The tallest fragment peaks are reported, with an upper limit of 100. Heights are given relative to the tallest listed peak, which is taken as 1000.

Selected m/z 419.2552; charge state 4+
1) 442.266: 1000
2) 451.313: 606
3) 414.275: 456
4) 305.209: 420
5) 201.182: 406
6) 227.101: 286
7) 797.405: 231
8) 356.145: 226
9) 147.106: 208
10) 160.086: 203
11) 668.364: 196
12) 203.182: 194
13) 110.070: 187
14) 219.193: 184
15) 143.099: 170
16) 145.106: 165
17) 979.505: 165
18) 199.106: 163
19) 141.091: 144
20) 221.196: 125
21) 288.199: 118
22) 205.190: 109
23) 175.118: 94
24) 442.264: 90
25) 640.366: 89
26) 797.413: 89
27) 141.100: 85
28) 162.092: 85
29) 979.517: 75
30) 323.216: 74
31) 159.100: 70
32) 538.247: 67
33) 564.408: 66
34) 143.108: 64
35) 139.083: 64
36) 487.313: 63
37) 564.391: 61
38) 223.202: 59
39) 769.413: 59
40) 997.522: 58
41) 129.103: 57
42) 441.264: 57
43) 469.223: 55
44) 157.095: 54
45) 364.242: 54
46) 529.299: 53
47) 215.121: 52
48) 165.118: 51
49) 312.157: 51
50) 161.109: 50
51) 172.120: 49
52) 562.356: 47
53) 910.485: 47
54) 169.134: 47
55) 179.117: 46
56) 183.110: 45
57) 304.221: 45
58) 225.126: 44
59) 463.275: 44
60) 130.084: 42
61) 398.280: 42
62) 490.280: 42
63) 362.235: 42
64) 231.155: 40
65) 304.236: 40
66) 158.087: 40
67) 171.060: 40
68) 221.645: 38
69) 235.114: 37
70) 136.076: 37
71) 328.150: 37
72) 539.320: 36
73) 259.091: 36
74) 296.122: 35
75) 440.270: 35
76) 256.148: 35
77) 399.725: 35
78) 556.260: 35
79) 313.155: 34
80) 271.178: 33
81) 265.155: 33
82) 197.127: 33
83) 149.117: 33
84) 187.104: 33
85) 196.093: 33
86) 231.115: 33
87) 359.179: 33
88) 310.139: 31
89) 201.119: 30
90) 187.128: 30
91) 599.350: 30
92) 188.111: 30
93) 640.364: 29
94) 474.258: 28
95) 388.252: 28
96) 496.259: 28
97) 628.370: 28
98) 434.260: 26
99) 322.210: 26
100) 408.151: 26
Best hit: [iTRAQ8plex]-HPEELSLLK[iTRAQ8plex] [0.99]
Calculated monoisotopic mass: 1672.9973 Da
Precursor mass error: -3.4 ppm
Share of listed intensity explained: 38%
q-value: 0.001
From protein: Fermitin family homolog 2 (Fermt2, Q8CIB5)
Position in protein: 134-142
Order not fixed by the main ion series: none
Peaks accounted for: 110.070 [imm H]; 305.209 [intact tag]; 356.145 [int(PEE)]; 414.275 [a1]; 442.266 [b1]; 451.313 [y1]; 539.320 [b2]; 556.260 [int(PEELS)]; 564.408 [y2]; 640.366 [a3]; 668.364 [b3]; 769.413 [a4]; 797.413 [b4]; 910.485 [b5]; 979.517 [b6-H2O]; 997.522 [b6]

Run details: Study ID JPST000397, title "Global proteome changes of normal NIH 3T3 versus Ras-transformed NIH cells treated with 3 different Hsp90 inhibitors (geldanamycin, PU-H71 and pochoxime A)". Source organism: Mus musculus. The sample: material: cultured fibroblast cells; time: 24 h treatment; medium: DMEM with 10% fetal bovine serum; mixed in run: normal NIH-3T3 and Ras-transformed NIH-3T3 cells treated with vehicle (DMSO), geldanamycin, PU-H71 or pochoxime A. The sample was digested using trypsin. MS used: TripleTOF 5600.